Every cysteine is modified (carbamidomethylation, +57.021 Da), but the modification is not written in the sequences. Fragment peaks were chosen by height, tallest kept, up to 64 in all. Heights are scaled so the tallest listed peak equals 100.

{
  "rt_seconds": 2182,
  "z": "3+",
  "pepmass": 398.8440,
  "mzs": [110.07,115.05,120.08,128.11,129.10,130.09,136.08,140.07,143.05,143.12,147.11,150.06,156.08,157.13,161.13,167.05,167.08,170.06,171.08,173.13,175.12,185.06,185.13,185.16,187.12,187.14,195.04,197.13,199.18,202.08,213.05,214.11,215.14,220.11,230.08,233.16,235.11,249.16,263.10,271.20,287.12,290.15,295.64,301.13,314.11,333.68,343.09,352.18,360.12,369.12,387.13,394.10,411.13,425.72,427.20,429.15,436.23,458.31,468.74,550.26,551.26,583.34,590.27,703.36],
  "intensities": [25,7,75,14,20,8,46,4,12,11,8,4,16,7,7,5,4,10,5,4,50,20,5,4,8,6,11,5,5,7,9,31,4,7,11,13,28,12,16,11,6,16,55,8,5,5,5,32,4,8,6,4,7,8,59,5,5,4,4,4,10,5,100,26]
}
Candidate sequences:
* DNDFIYHDR 0.99
Molecular formula: C52H71N15O18 | Theoretical neutral mass: 1193.5102 Da | Matched intensity: 64% | Organism: Homo sapiens | Neutral mass: 1193.510 Da
Peak annotations:
590.27,y4
120.08,F immonium
427.20,y3
295.64,y4++
175.12,y1
136.08,Y immonium
352.18,y5++
214.11,y3++
235.11,DF-CO internal
703.36,y5
110.07,H immonium
263.10,DF internal
290.15,y2
230.08,b2
213.05,b2-NH3
425.72,y6++
301.13,YH internal
202.08,a2
287.12,y4-NH3++

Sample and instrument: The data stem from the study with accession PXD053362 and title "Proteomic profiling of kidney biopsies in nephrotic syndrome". Taxon: Homo sapiens. Sample details: material: laser-microdissected kidney biopsy tissue (FFPE); clinical group: idiopathic nephrotic syndrome. Cleaved with trypsin. Instrument = Orbitrap Exploris 480; fragmentation = HCD.